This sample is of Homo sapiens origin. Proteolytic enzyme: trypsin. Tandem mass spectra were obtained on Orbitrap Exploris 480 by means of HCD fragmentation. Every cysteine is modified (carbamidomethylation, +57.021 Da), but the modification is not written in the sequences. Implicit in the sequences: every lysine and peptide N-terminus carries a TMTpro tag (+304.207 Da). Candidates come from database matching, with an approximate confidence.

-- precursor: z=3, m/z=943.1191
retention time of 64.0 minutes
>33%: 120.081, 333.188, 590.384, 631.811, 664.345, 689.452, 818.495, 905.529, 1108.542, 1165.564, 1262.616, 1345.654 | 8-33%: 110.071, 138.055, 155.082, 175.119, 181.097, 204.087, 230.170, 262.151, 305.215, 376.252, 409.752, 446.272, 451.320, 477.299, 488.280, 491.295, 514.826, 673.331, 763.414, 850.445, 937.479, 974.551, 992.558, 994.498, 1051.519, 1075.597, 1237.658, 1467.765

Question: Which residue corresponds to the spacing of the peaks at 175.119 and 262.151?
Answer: The separation is 87.032, consistent with serine (S) at residue mass 87.032.

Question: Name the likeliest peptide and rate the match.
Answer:
1. ATLVESSTSGFT[+79.9663]PGGGGSSVSMIASR	strong

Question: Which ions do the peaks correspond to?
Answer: 1262.616 y14, 590.384 b3, 689.452 b4, 1165.564 y13, 818.495 b5, 1108.542 y12, 664.345 y6, 333.188 y3, 631.811 y14(2+), 1345.654 y15-H3PO4, 120.081 imm F, 905.529 b6, 850.445 y8, 1051.519 y11, 477.299 b2, 376.252 b1, 994.498 y10, 673.331 y15-H3PO4(2+), 974.551 b7-H2O, 175.119 y1, 446.272 y4, 305.215 whole tag, 1467.765 b12-H3PO4, 155.082 internal-PG, 262.151 y2, 1075.597 b8-H2O, 763.414 y7, 937.479 y9, 992.558 b7, 1237.658 b10

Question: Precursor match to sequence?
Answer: Using the theoretical m/z of 943.1217, one obtains an error of -2.7 ppm.